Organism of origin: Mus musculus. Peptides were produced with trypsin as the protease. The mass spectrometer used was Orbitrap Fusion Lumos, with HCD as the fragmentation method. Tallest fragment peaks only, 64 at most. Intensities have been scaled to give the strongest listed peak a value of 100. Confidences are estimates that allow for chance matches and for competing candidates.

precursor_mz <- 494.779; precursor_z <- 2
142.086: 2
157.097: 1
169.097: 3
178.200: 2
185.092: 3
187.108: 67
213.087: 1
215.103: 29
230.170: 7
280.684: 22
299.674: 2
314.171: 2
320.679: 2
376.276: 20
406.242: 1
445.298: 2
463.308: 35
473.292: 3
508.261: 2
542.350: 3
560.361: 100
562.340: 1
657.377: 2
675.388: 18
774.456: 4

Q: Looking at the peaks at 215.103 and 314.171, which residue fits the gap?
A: They sit 99.068 apart, and that matches valine (V) (residue mass 99.068).

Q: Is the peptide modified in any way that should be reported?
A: Yes, modified as follows: a TMT 6/10/11-plex tag on K7.

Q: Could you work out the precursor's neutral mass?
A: In daltons, 987.543, from (m/z − 1.00728) × 2.

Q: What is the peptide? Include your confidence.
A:
  DVVDPSK[TMT6plex], 99%

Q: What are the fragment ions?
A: y1 376.276; y2 463.308; y3 560.361; y4 675.388; y5 774.456; b2 215.103; b3 314.171; y2-18 445.298; y3-18 542.350; y4-18 657.377; a2 187.108; PS-28 internal 157.097; PS internal 185.092; DP internal 213.087; whole tag 230.170

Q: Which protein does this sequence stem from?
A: Filamin-B (Flnb, Q80X90), residues 1417 to 1423.